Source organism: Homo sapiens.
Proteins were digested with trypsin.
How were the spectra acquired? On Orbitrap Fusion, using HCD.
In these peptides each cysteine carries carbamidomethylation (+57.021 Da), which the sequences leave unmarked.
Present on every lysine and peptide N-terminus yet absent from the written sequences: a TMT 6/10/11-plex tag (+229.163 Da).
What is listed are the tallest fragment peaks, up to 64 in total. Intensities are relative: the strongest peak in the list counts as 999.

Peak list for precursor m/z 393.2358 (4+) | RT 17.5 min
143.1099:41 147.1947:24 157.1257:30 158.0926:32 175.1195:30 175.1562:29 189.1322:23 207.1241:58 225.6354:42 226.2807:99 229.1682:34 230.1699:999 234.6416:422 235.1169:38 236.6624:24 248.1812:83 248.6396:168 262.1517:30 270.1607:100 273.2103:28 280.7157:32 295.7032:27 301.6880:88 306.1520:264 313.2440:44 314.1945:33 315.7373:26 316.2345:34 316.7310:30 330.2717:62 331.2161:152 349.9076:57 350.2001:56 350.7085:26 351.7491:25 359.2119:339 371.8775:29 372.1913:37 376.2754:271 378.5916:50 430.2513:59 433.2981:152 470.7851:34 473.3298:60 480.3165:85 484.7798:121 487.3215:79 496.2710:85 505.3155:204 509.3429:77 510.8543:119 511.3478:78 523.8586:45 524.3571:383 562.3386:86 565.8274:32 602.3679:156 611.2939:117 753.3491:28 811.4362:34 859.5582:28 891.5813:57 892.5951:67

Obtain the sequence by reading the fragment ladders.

The precursor has m/z 393.2358 and charge 4+, which gives a neutral mass of 1568.914 Da.

Reading the y ions from the C-terminus, with water plus a proton (19.018) as the start:
y1 376.2754: +357.2576 = K(+229.16)
y2 505.3155: +129.0401 = E
y3 602.3679: +97.0524 = P
From the final y ion to the whole peptide (MH+): 967.55 = an unresolved gap

Take a proton (1.007) as the start and read the b series from the N-terminus:
b1 359.2119: +358.2046 = E with the terminal +229.16
b2 496.2710: +137.0591 = H
b3 611.2939: +115.0229 = D

Across the two ladders, b 611.2939 to the complement of y 602.3679: 357.27 = K(+229.16)

Assigned peptide EHDKPEK, theoretical mass 1568.913 Da.

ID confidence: 99%
Annotation:
y1 376.2754
y2 505.3155
y3 602.3679
y3++ 301.6880
y4++ 480.3165
b1 359.2119
b2 496.2710
b2++ 248.6396
b3 611.2939
b3++ 306.1520
b4++ 484.7798
a1 331.2161
tag ion 230.1699